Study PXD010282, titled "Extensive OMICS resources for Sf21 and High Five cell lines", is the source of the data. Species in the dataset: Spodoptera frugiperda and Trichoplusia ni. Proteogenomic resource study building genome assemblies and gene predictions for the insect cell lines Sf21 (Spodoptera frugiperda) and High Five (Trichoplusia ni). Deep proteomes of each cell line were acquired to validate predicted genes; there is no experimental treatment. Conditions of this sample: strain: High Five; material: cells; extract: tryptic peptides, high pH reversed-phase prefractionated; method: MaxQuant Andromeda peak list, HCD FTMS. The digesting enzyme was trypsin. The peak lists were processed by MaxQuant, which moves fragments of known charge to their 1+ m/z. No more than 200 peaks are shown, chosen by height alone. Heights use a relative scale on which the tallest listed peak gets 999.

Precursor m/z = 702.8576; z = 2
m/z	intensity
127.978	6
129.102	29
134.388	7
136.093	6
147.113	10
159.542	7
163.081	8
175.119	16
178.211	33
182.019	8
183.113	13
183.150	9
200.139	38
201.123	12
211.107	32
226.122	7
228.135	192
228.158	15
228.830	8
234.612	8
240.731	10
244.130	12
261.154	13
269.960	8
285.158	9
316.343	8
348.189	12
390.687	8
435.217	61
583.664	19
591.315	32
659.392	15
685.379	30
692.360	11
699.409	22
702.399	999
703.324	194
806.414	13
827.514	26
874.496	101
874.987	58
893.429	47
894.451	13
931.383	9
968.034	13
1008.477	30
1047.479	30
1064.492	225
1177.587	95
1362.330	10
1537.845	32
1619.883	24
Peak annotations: y(1)-H2O (129.102); y(1) (147.113); a(2) (200.139); b(2)-NH3 (211.107); b(2) (228.135); y(2)-NH3 (244.130); y(2) (261.154); internal-NIG (285.158); y(3) (348.189); y(4) (435.217); y(6) (591.315); y(7) (692.360); y(8) (806.414); y(9) (893.429); y(11)-NH3 (1047.479); y(11) (1064.492); y(12) (1177.587)
Possible identities: {"LNIGNSNTGVSSNK": "99%"}
Modifications: none
Chemical formula: C56H97N19O23
Calculated mass: 1403.7005 Da
Error: +0.1 ppm
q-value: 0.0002
Organism: Trichoplusia ni
Observed mass: 1403.701 Da